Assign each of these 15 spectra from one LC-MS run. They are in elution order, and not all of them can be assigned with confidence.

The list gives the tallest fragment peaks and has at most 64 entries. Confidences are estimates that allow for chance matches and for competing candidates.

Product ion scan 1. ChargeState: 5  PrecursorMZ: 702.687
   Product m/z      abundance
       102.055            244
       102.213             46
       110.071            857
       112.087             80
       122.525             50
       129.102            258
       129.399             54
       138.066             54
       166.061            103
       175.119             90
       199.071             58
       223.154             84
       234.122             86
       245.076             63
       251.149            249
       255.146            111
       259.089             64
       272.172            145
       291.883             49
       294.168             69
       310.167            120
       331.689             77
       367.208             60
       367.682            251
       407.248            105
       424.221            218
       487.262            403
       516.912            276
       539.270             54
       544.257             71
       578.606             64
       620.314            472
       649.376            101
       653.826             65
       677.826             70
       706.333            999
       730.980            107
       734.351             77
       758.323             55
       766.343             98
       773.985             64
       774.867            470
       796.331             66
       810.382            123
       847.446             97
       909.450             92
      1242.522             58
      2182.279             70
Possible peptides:
1. LHRIET(+79.97)DEEES(+79.97)C(+57.02)DNAHGDANQPARDSQPR with an M+2 precursor, probability 0.85
Assignments: 175.119 y1; 272.172 y2; 487.262 y4; 620.314 y11 2+; 677.826 y12 2+; 706.333 y13 2+; 774.867 y14 2+; 516.912 y14 3+; 810.382 y15 2+; 578.606 y16 3+; 251.149 b2; 407.248 b3; 649.376 b5; 255.146 y2-NH3; 909.450 y8-NH3; 766.343 y14-NH3 2+; 847.446 b7-H3PO4; 424.221 b7-H3PO4 2+; 223.154 a2; 245.076 int(DE); 294.168 int(HR); 102.055 imm E; 110.071 imm H; 112.087 imm R-NH3

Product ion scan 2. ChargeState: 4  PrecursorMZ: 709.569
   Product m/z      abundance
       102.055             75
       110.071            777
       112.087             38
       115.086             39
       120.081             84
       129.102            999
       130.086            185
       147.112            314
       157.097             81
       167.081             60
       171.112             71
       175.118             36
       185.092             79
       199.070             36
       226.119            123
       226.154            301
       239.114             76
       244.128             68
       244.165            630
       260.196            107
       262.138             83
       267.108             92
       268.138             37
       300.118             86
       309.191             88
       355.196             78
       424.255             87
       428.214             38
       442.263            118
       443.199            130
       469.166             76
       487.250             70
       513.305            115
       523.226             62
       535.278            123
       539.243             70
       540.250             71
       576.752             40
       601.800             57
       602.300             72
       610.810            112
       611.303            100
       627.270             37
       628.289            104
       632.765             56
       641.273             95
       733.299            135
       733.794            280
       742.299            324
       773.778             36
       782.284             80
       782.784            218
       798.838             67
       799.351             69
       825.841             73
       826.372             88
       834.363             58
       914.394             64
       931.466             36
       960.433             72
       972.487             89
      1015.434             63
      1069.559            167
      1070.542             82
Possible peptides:
1. QRGS(+79.97)ETGSETHESDLAPSDKEAPTPK with an M+1 precursor, probability 0.50
2. QRGSETGS(+79.97)ETHESDLAPSDKEAPTPK with an M+1 precursor, probability 0.25
3. QRGSET(+79.97)GSETHESDLAPSDKEAPTPK with an M+1 precursor, probability 0.15
4. QRGSETGSET(+79.97)HESDLAPSDKEAPTPK with an M+1 precursor, probability 0.05
Assignments (best match): 147.112 y1; 244.165 y2; 442.263 y4; 513.305 y5; 972.487 y9; 1069.559 y10; 535.278 y10 2+; 733.794 b13 2+; 129.102 y1-H2O; 130.086 y1-NH3; 226.154 y2-H2O; 424.255 y4-H2O; 268.138 b2-NH3; 540.250 b5-H3PO4; 914.394 b9-H3PO4; 1015.434 b10-H3PO4; 576.752 b11-H3PO4 2+; 641.273 b12-H3PO4 2+; 742.299 b14-H3PO4 2+; 782.284 b14-H2O 2+; 782.784 b14-NH3 2+; 798.838 b15-H3PO4 2+; 834.363 b16-H3PO4 2+; 157.097 int(PS-CO); 167.081 int(PS-H2O); 185.092 int(PS); 239.114 int(TH); 244.128 int(DK); 267.108 int(HE); 300.118 int(PSD); 428.214 int(PSDK); 469.166 int(HESD); 628.289 int(PSDKEA); 102.055 imm E; 110.071 imm H; 112.087 imm R-NH3

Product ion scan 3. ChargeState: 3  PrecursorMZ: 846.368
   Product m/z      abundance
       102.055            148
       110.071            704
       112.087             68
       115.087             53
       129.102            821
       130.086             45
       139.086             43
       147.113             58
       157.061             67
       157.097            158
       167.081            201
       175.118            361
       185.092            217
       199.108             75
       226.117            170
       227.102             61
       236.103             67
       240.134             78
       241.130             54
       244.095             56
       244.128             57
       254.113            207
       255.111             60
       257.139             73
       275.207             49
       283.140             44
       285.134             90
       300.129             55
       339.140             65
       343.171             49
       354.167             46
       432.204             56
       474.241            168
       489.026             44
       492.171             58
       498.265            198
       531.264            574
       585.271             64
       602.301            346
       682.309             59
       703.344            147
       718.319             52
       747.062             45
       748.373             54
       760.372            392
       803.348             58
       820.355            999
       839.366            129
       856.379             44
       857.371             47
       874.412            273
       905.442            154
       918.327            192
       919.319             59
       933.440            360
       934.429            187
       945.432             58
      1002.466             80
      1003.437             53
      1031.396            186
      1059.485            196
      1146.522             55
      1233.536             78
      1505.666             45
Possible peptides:
1. TRAYS(+79.97)GSDLPSSSSGGANGTAGGGGGAR with an M+2 precursor, probability 0.55
2. TRAYSGS(+79.97)DLPSSSSGGANGTAGGGGGAR with an M+2 precursor, probability 0.25
3. T(+79.97)RAYSGSDLPSSSSGGANGTAGGGGGAR with an M+2 precursor, probability 0.15
Assignments (best match): 175.118 y1; 474.241 y6; 531.264 y7; 602.301 y8; 703.344 y9; 760.372 y10; 874.412 y11; 945.432 y12; 1002.466 y13; 1059.485 y14; 1146.522 y15; 1233.536 y16; 918.327 b8; 343.171 y4-NH3; 585.271 y8-NH3; 857.371 y11-NH3; 241.130 b2-NH3; 820.355 b8-H3PO4; 933.440 b9-H3PO4; 718.319 b15-H3PO4 2+; 839.366 b18-H3PO4 2+; 157.097 int(PS-CO); 167.081 int(PS-H2O); 185.092 int(PS); 300.129 int(GGAN); 112.087 imm R-NH3

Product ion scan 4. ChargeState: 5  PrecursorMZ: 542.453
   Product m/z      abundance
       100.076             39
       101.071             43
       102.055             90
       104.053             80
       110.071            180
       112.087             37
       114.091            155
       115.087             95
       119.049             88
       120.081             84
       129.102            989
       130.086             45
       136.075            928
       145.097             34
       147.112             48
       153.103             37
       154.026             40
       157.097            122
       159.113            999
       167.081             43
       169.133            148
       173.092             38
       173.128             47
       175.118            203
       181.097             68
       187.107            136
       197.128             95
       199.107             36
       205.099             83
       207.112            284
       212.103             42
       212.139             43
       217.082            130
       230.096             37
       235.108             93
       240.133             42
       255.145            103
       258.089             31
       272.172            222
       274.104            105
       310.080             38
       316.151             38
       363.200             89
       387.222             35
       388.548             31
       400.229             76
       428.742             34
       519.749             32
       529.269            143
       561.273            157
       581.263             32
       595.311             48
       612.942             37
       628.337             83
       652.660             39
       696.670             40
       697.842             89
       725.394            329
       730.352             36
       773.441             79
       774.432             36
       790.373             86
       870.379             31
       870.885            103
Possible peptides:
1. SVYATMGDHENRS(+79.97)PVKEPVEQPR with an M+2 precursor, probability 0.50
2. SVYAT(+79.97)MGDHENRSPVKEPVEQPR with an M+2 precursor, probability 0.25
3. SVY(+79.97)ATMGDHENRSPVKEPVEQPR with an M+2 precursor, probability 0.15
Assignments (best match): 175.118 y1; 272.172 y2; 400.229 y3; 529.269 y4; 628.337 y5; 725.394 y6; 363.200 y6 2+; 187.107 b2; 255.145 y2-NH3; 159.113 a2; 145.097 int(AT-CO); 169.133 int(PV-CO); 173.092 int(AT); 197.128 int(PV); 207.112 int(YA-CO); 235.108 int(YA); 101.071 imm Q; 102.055 imm E; 104.053 imm M; 110.071 imm H; 112.087 imm R-NH3; 136.075 imm Y

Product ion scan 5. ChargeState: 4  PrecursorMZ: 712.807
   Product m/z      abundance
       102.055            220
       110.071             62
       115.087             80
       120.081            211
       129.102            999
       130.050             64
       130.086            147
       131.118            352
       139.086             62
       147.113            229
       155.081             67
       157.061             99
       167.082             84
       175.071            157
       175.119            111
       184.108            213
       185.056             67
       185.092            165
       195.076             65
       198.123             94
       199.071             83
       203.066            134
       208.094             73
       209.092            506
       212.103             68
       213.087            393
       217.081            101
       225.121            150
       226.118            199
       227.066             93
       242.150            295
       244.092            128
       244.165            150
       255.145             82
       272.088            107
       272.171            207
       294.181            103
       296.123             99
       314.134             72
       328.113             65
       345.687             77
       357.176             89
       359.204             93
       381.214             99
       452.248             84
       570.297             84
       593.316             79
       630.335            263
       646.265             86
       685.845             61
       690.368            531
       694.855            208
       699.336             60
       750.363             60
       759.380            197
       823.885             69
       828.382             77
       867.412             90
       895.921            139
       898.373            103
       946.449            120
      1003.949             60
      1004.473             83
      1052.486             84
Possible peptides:
1. LQDSSDPDTGSEEEGSSRLS(+79.97)PPHSPR with an M+1 precursor, probability 0.45
2. LQDSSDPDTGSEEEGS(+79.97)SRLSPPHSPR with an M+1 precursor, probability 0.30
3. LQDSSDPDTGSEEEGSS(+79.97)RLSPPHSPR with an M+1 precursor, probability 0.25
Assignments (best match): 175.119 y1; 272.171 y2; 359.204 y3; 593.316 y5; 690.368 y6; 345.687 y6 2+; 242.150 b2; 357.176 b3; 646.265 b6; 255.145 y2-NH3; 630.335 y12-H3PO4 2+; 694.855 y13-H3PO4 2+; 867.412 y16-H3PO4 2+; 895.921 y17-H3PO4 2+; 946.449 y18-H3PO4 2+; 1052.486 y20-H3PO4 2+; 225.121 b2-NH3; 296.123 int(PDT-H2O); 314.134 int(PDT); 328.113 int(DPD); 102.055 imm E; 110.071 imm H

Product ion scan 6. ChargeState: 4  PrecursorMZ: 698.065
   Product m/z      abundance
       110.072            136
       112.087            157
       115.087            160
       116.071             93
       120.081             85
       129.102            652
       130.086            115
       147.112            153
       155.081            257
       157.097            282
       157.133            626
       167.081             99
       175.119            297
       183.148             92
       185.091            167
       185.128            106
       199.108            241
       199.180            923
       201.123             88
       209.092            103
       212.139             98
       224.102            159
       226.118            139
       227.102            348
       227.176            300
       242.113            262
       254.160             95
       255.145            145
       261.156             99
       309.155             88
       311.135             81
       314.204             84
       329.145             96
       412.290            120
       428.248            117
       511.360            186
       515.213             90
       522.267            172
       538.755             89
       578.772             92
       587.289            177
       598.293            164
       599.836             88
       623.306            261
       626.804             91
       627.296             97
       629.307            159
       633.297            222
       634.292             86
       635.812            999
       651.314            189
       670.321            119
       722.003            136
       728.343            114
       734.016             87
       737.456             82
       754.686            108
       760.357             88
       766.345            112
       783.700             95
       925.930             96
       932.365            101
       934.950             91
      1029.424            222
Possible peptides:
1. IISPGSST(+79.97)PSSTRS(+79.97)PPPGRDESYPR with an M+1 precursor, probability 0.25
2. IISPGS(+79.97)STPSSTRS(+79.97)PPPGRDESYPR with an M+1 precursor, probability 0.10
3. IISPGSS(+79.97)TPSSTRS(+79.97)PPPGRDESYPR with an M+1 precursor, probability 0.10
4. IIS(+79.97)PGSSTPSSTRS(+79.97)PPPGRDESYPR with an M+1 precursor, probability 0.10
Assignments (best match): 175.119 y1; 522.267 y4; 651.314 y5; 766.345 y6; 538.755 y9 2+; 587.289 y10 2+; 635.812 y11 2+; 227.176 b2; 314.204 b3; 254.160 y2-H2O; 255.145 y2-NH3; 633.297 y5-H2O; 634.292 y5-NH3; 578.772 y10-NH3 2+; 626.804 y11-H2O 2+; 627.296 y11-NH3 2+; 670.321 y12-H3PO4 2+; 925.930 y16-H2O 2+; 199.180 a2; 224.102 int(SPG-H2O); 242.113 int(SPG); 329.145 int(SPGS); 112.087 imm R-NH3

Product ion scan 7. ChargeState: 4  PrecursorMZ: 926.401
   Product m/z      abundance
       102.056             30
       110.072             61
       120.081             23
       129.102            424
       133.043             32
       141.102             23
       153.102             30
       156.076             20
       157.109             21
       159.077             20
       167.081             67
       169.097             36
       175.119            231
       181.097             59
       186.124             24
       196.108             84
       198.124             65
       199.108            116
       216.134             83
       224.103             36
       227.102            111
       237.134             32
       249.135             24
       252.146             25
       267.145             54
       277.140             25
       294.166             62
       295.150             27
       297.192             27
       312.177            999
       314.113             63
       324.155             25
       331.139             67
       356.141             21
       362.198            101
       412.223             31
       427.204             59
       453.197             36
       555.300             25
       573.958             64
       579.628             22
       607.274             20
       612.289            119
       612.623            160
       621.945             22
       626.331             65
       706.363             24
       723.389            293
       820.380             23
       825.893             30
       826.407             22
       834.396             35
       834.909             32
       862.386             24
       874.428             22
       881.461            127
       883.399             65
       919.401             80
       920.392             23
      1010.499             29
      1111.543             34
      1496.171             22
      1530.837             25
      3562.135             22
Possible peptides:
1. KSS(+79.97)FNVSDVARPEAAGS(+79.97)PPEEGGC(+57.02)TEGTPAKDHR with an M+2 precursor, probability 0.55
2. KSSFNVS(+79.97)DVARPEAAGS(+79.97)PPEEGGC(+57.02)TEGTPAKDHR with an M+2 precursor, probability 0.30
Assignments (best match): 175.119 y1; 312.177 y2; 427.204 y3; 555.300 y4; 626.331 y5; 723.389 y6; 362.198 y6 2+; 881.461 y8; 1010.499 y9; 1111.543 y10; 216.134 b2; 820.380 b15 2+; 157.109 y1-H2O; 294.166 y2-H2O; 295.150 y2-NH3; 706.363 y6-NH3; 198.124 b2-H2O; 199.108 b2-NH3; 314.113 b5-NH3 2+; 883.399 b17-H3PO4 2+; 141.102 int(PA-CO); 159.077 int(GT); 169.097 int(PA); 227.102 int(PE); 297.192 int(PAK); 324.155 int(PPE); 453.197 int(PPEE); 102.056 imm E; 110.072 imm H; 120.081 imm F; 133.043 imm C(cam)

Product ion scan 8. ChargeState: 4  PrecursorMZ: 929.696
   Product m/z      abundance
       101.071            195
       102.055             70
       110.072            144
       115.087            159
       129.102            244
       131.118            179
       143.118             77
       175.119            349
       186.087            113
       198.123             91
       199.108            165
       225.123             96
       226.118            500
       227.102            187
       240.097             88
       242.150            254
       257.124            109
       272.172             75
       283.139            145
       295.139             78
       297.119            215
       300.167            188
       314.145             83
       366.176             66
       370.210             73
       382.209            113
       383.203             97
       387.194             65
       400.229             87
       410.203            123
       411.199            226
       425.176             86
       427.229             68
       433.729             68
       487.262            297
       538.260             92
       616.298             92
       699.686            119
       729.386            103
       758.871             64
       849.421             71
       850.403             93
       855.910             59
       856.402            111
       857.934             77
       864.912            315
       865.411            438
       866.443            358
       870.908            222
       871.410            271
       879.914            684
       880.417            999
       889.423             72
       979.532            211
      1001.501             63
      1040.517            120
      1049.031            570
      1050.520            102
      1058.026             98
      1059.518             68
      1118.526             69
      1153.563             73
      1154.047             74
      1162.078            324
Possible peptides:
1. LQQGAGLESPQGQPEPGAAS(+79.97)PQRQQDLHLESPQR with an M+1 precursor, probability 0.90
Assignments: 175.119 y1; 400.229 y3; 487.262 y4; 616.298 y5; 729.386 y6; 866.443 y7; 433.729 y7 2+; 979.532 y8; 850.403 y22 3+; 242.150 b2; 370.210 b3; 427.229 b4; 383.203 y3-NH3; 849.421 y7-NH3; 857.934 y14-NH3 2+; 1049.031 y19-H3PO4 2+; 1162.078 y21-H3PO4 2+; 225.123 b2-NH3; 410.203 b4-NH3; 538.260 b6-NH3; 186.087 int(GAG); 226.118 int(PGA); 257.124 int(QGA); 283.139 int(PQG); 314.145 int(QQG); 366.176 int(DLH); 411.199 int(PQGQ); 101.071 imm Q; 102.055 imm E; 110.072 imm H

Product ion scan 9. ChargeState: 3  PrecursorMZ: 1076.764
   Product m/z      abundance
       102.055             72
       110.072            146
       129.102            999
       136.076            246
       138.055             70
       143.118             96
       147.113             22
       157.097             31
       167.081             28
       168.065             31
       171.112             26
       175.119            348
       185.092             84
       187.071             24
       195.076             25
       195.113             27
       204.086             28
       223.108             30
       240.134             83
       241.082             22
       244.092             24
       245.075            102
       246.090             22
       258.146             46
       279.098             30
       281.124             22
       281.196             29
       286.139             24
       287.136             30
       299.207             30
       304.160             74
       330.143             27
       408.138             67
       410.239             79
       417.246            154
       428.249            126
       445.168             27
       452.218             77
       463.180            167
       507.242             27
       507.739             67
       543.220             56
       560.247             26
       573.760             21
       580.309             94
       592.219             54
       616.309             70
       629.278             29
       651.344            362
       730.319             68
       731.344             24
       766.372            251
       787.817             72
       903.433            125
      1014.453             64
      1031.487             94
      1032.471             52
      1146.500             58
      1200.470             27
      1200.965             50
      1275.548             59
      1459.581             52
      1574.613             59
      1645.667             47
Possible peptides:
1. GLKEGMNPSYDEYADS(+79.97)DEDQHDAYLER with an M+1 precursor, probability 0.99
Assignments: 175.119 y1; 304.160 y2; 417.246 y3; 580.309 y4; 651.344 y5; 766.372 y6; 903.433 y7; 452.218 y7 2+; 1031.487 y8; 573.760 y9 2+; 1275.548 y10; 171.112 b2; 299.207 b3; 428.249 b4; 616.309 b6; 287.136 y2-NH3; 1014.453 y8-NH3; 507.242 y8-H2O 2+; 507.739 y8-NH3 2+; 629.278 y10-H2O 2+; 787.817 y13-H3PO4 2+; 1645.667 y14-H3PO4; 1200.470 y20-H3PO4 2+; 281.196 b3-H2O; 410.239 b4-H2O; 143.118 a2; 157.097 int(PS-CO); 167.081 int(PS-H2O); 185.092 int(PS); 187.071 int(EG); 240.134 int(KE-H2O); 244.092 int(DQ); 245.075 int(DE); 246.090 int(MN); 258.146 int(KE); 279.098 int(YD); 408.138 int(YDE); 463.180 int(PSYD); 102.055 imm E; 110.072 imm H; 136.076 imm Y; 1200.965 y20-H3PO4 2+ 13C

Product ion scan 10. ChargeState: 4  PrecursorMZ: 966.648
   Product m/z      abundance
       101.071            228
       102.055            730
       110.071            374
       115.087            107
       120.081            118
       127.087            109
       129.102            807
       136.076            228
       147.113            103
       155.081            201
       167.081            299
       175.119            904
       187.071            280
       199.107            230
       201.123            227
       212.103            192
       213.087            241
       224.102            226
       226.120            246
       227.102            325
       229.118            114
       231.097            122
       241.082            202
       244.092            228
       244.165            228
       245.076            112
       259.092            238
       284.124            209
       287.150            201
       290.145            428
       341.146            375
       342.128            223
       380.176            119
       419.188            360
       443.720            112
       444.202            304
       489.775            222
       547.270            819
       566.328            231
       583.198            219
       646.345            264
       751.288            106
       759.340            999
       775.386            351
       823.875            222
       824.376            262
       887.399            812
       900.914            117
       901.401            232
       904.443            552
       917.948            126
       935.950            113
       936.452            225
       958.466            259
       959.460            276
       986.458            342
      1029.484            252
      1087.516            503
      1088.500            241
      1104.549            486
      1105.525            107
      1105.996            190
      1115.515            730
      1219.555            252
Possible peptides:
1. FRENPDQVEPEDGS(+79.97)DVS(+79.97)PGPNSEDSIEEVKEDR with an M+2 precursor, probability 0.85
Assignments: 175.119 y1; 290.145 y2; 419.188 y3; 646.345 y5; 775.386 y6; 904.443 y7; 1104.549 y9; 823.875 y14 2+; 900.914 y16 2+; 759.340 b6; 380.176 b6 2+; 887.399 b7; 444.202 b7 2+; 986.458 b8; 1115.515 b9; 443.720 y7-H2O 2+; 1087.516 y9-NH3; 287.150 b2-NH3; 958.466 a8; 127.087 int(PG-CO); 155.081 int(PG); 199.107 int(EP-CO); 201.123 int(SI); 212.103 int(NP); 213.087 int(PD); 227.102 int(EP); 229.118 int(VE); 231.097 int(EE-CO); 241.082 int(EE-H2O); 244.092 int(EN); 245.076 int(ED); 259.092 int(EE); 341.146 int(ENP); 342.128 int(PED); 101.071 imm Q; 102.055 imm E; 120.081 imm F; 824.376 y14 2+ 13C

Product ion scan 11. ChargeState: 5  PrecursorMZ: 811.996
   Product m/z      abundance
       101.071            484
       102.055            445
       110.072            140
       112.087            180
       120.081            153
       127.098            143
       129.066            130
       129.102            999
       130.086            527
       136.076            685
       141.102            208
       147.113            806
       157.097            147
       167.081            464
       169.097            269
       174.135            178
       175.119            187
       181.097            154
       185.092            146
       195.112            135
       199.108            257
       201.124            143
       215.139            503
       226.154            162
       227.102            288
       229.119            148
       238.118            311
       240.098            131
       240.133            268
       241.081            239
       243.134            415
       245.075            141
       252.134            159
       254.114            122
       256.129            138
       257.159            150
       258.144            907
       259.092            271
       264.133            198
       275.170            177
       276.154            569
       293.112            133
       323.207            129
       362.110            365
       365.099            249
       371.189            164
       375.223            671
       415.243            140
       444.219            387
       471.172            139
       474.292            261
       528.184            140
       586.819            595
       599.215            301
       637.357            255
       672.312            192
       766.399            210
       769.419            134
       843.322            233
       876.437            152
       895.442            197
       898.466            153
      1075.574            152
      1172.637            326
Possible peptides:
1. LEQPEEDKYS(+79.97)KPTAPAPSAPPSPSAPEPPKADLFEQK with an M+2 precursor, probability 0.15
2. LEQPEEDKY(+79.97)SKPTAPAPSAPPSPSAPEPPKADLFEQK with an M+2 precursor, probability 0.15
3. LEQPEEDKYSKPT(+79.97)APAPSAPPSPSAPEPPKADLFEQK with an M+2 precursor, probability 0.15
4. LEQPEEDKYSKPTAPAPS(+79.97)APPSPSAPEPPKADLFEQK with an M+2 precursor, probability 0.10
Assignments (best match): 147.113 y1; 275.170 y2; 1075.574 y9; 1172.637 y10; 586.819 y10 2+; 876.437 y26 3+; 243.134 b2; 371.189 b3; 129.102 y1-H2O; 130.086 y1-NH3; 257.159 y2-H2O; 258.144 y2-NH3; 215.139 a2; 238.118 int(APS-H2O); 240.133 int(APA); 256.129 int(APS); 323.207 int(PPK); 471.172 int(PEED); 101.071 imm Q; 102.055 imm E; 120.081 imm F; 136.076 imm Y

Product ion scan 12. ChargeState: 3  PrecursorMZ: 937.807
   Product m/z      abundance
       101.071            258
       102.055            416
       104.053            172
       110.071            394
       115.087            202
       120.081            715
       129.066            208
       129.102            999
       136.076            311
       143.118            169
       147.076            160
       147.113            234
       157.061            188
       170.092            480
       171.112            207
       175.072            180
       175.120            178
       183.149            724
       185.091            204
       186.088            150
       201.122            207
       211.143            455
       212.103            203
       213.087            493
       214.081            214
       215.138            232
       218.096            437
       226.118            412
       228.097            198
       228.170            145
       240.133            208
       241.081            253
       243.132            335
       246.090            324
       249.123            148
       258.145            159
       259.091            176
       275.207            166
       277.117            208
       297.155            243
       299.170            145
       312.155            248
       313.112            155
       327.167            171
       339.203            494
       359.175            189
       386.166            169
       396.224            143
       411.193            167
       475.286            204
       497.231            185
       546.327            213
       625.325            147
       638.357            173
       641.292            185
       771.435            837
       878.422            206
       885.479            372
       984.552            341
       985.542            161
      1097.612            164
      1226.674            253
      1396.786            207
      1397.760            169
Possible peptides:
1. SSGTASSVAFT(+79.97)PLQGLEIVNPQAAEKK with an M+1 precursor, probability 0.25
2. SSGTAS(+79.97)SVAFTPLQGLEIVNPQAAEKK with an M+1 precursor, probability 0.25
3. SSGTASS(+79.97)VAFTPLQGLEIVNPQAAEKK with an M+1 precursor, probability 0.15
4. SSGT(+79.97)ASSVAFTPLQGLEIVNPQAAEKK with an M+1 precursor, probability 0.10
Assignments (best match): 147.113 y1; 275.207 y2; 475.286 y4; 546.327 y5; 771.435 y7; 885.479 y8; 984.552 y9; 1226.674 y11; 1396.786 y13; 175.072 b2; 129.102 y1-H2O; 157.061 b2-H2O; 214.081 b3-H2O; 386.166 b5-H2O; 147.076 a2; 240.133 int(SVA-H2O); 258.145 int(SVA); 297.155 int(PQA); 299.170 int(LQG); 339.203 int(PLQ); 396.224 int(PLQG); 101.071 imm Q; 102.055 imm E; 120.081 imm F

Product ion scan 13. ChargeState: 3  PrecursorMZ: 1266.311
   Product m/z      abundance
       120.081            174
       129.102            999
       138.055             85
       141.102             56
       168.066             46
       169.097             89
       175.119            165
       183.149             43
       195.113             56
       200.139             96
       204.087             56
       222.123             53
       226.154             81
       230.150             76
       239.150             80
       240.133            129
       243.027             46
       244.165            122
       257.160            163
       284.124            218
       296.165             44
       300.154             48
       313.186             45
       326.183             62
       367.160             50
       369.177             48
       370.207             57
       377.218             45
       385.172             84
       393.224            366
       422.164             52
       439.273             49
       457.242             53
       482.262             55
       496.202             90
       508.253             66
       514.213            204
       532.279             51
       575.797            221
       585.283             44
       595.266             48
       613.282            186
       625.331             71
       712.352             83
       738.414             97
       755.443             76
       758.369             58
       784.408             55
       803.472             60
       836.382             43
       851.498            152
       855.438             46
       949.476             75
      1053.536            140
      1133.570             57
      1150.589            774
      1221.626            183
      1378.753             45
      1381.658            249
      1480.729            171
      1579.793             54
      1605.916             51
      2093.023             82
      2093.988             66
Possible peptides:
1. KQS(+79.97)LGELIGTLNAAKVPADTEVVC(+57.02)APPTAYIDFAR with an M+1 precursor, probability 0.99
Assignments: 175.119 y1; 393.224 y3; 508.253 y4; 784.408 y6; 855.438 y7; 1053.536 y9; 1150.589 y10; 575.797 y10 2+; 1221.626 y11; 1381.658 y12; 1480.729 y13; 1579.793 y14; 257.160 b2; 949.476 b8; 1133.570 y10-NH3; 239.150 b2-H2O; 240.133 b2-NH3; 120.081 b2-H2O 2+; 326.183 b3-H3PO4; 625.331 b6-H3PO4; 738.414 b7-H3PO4; 851.498 b8-H3PO4; 803.472 b16-H3PO4 2+; 141.102 int(PA-CO); 169.097 int(PA); 195.113 int(PP); 200.139 int(AK); 284.124 int(PAD); 300.154 int(LGE); 370.207 int(LNAA); 385.172 int(PADT); 514.213 int(PADTE); 613.282 int(PADTEV)

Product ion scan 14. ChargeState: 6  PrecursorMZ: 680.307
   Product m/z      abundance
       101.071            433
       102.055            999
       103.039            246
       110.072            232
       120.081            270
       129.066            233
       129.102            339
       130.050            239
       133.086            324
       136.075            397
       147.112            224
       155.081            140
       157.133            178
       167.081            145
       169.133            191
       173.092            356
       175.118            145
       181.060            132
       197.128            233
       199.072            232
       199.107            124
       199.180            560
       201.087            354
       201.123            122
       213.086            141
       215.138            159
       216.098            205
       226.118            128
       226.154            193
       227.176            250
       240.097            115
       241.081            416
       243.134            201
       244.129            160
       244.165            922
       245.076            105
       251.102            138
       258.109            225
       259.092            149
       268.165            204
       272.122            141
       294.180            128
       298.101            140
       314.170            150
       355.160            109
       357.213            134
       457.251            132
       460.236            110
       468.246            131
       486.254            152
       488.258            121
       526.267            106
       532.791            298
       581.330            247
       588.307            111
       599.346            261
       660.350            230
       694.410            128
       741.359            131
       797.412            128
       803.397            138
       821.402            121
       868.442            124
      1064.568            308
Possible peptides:
1. LLT(+79.97)AAELLLDYDTGSEEAEEGAES(+79.97)SQEPVAHTVSEPK with an M+1 precursor, probability 0.15
2. LLT(+79.97)AAELLLDYDTGSEEAEEGAESS(+79.97)QEPVAHTVSEPK with an M+1 precursor, probability 0.10
3. LLTAAELLLDYDTGS(+79.97)EEAEEGAES(+79.97)SQEPVAHTVSEPK with an M+1 precursor, probability 0.10
4. LLTAAELLLDYDTGS(+79.97)EEAEEGAESS(+79.97)QEPVAHTVSEPK with an M+1 precursor, probability 0.10
Assignments (best match): 147.112 y1; 244.165 y2; 460.236 y4; 660.350 y6; 797.412 y7; 868.442 y8; 1064.568 y10; 532.791 y10 2+; 227.176 b2; 129.102 y1-H2O; 226.154 y2-H2O; 588.307 y11-H2O 2+; 581.330 b6-H3PO4; 694.410 b7-H3PO4; 199.180 a2; 240.097 int(EGA-H2O); 258.109 int(EGA); 268.165 int(PVA); 272.122 int(AAE); 314.170 int(AEL); 355.160 int(QEP); 101.071 imm Q; 102.055 imm E; 110.072 imm H; 136.075 imm Y

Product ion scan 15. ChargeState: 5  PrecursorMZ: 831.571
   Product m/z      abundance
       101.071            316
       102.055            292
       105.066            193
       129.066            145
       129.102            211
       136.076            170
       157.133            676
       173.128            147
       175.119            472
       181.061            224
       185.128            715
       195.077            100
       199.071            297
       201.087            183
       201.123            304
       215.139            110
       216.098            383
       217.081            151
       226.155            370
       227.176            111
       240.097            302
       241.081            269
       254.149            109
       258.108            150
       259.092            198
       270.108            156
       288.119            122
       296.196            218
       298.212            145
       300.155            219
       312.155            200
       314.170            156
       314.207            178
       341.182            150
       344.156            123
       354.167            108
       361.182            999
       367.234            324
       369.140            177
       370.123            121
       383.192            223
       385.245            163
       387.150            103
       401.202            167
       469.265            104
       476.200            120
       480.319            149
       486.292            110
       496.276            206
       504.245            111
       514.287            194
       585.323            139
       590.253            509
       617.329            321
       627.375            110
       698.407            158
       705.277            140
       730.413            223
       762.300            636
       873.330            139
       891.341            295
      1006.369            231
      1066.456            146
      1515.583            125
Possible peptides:
1. LAESLLALS(+79.97)QQEELADLPKDYLLSES(+79.97)EDEGDNDGER with an M+2 precursor, probability 0.30
2. LAESLLALSQQEELADLPKDYLLS(+79.97)ES(+79.97)EDEGDNDGER with an M+2 precursor, probability 0.25
3. LAESLLALS(+79.97)QQEELADLPKDYLLS(+79.97)ESEDEGDNDGER with an M+2 precursor, probability 0.20
4. LAESLLALS(+79.97)QQEELADLPKDY(+79.97)LLSESEDEGDNDGER with an M+2 precursor, probability 0.05
Assignments (best match): 175.119 y1; 361.182 y3; 590.253 y5; 705.277 y6; 762.300 y7; 891.341 y8; 1006.369 y9; 185.128 b2; 314.170 b3; 401.202 b4; 514.287 b5; 627.375 b6; 698.407 b7; 344.156 y3-NH3; 873.330 y8-H2O; 383.192 b4-H2O; 496.276 b5-H2O; 157.133 a2; 486.292 a5; 173.128 int(SL-CO); 199.071 int(ES-H2O); 201.087 int(AE); 201.123 int(SL); 217.081 int(ES); 226.155 int(PK); 227.176 int(LL); 240.097 int(QE-H2O); 241.081 int(EE-H2O); 258.108 int(QE); 259.092 int(EE); 270.108 int(AES-H2O); 288.119 int(AES); 296.196 int(SLL-H2O); 298.212 int(LLA); 300.155 int(LAD); 314.207 int(SLL); 341.182 int(PKD); 369.140 int(QEE-H2O); 385.245 int(SLLA); 387.150 int(QEE); 504.245 int(PKDY); 617.329 int(PKDYL); 730.413 int(PKDYLL); 101.071 imm Q; 102.055 imm E; 136.076 imm Y

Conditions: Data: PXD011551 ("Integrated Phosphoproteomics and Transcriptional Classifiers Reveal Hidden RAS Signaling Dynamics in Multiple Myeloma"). The specimen is from Homo sapiens. The sample: health: multiple myeloma; strain: MM.1S; extract: phosphopeptide enrichment (Fe3+-IMAC). Protein digestion was performed with trypsin. The peptide ions were fragmented by HCD; the mass spectrometer was Q Exactive Plus.